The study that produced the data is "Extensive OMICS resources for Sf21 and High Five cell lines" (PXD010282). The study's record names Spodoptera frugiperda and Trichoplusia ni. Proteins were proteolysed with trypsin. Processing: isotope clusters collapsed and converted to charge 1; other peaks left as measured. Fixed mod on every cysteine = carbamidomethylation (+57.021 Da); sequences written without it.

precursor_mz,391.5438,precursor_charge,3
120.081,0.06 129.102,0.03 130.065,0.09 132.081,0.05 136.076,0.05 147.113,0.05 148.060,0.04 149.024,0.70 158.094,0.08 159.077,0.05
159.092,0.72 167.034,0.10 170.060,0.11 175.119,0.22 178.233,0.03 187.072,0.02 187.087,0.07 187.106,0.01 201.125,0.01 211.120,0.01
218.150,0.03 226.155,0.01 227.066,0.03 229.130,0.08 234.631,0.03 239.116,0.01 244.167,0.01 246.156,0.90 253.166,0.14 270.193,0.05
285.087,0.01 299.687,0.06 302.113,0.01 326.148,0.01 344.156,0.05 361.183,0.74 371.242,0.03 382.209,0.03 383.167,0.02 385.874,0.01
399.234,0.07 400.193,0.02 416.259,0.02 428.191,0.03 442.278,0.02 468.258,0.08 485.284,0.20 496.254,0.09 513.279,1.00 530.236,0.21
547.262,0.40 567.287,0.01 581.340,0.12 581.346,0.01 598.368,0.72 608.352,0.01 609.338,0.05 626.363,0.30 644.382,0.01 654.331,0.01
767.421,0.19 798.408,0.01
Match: LRENLWDAR (prob. 0.99)
Chemical formula: C51H81N17O15
Calculated mass: 1171.6098 Da
Share of listed intensity explained: 74%
Cleavages seen: 7 of 8
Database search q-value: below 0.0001
Observed mass: 1171.610 Da
Ion assignments: 158.09 (y1-NH3), 159.08 (int. DA-CO), 159.09 (immonium W), 175.12 (y1), 187.07 (int. DA), 229.13 (y2-NH3), 246.16 (y2), 253.17 (b2-NH3), 270.19 (b2), 302.11 (int. WD), 344.16 (y3-NH3), 361.18 (y3), 371.24 (a3), 382.21 (b3-NH3), 399.23 (b3), 400.19 (int. REN), 485.28 (a4), 496.25 (b4-NH3), 513.28 (b4), 530.24 (y4-NH3), 547.26 (y4), 598.37 (a5), 608.35 (b5-H2O), 609.34 (b5-NH3), 626.36 (b5)